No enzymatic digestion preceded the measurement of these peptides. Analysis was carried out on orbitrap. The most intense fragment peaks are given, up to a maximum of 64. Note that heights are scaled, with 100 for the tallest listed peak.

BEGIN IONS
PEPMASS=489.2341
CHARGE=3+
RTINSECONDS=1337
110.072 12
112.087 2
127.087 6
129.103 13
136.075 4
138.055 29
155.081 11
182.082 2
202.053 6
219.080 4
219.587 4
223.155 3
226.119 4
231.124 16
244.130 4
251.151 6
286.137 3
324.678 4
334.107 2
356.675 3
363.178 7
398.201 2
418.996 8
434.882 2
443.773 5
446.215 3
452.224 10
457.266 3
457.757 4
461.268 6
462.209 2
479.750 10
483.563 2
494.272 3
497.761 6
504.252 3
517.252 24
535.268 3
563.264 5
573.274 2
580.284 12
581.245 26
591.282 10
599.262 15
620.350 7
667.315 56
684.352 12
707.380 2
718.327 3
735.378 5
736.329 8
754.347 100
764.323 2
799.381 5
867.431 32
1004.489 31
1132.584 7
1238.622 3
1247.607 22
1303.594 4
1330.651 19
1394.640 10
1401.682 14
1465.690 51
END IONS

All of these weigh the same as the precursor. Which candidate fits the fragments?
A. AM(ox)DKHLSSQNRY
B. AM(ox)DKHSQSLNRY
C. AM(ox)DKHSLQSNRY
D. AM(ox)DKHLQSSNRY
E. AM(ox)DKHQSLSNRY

A, AM(ox)DKHLSSQNRY. Matching the b and y ions to the spectrum gives 15 for A, 11 for B, 13 for C, 13 for D and 11 for E.

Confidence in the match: secure
What each peak is: 754.347 -> y6 | 667.315 -> y5 | 1465.690 -> parent | 867.431 -> y7 | 1004.489 -> y8 | 581.245 -> b5-H2O | 1247.607 -> y10 | 1330.651 -> y11-CH4SO | 599.262 -> b5 | 110.072 -> immonium H | 580.284 -> y4 | 155.081 -> b2-CH4SO | 452.224 -> y3 | 1394.640 -> y11 | 736.329 -> y6-H2O | 1132.584 -> y9 | 251.151 -> internal HL | 799.381 -> b7 | 735.378 -> b7-CH4SO | 136.075 -> immonium Y | 219.080 -> b2 | 244.130 -> internal DK | 223.155 -> internal HL-CO | 356.675 -> b6^2 | 494.272 -> internal DKHL | 483.563 -> parent-NH3^3 | 182.082 -> y1 | 398.201 -> b4-CH4SO | 334.107 -> b3 | 112.087 -> immonium R-NH3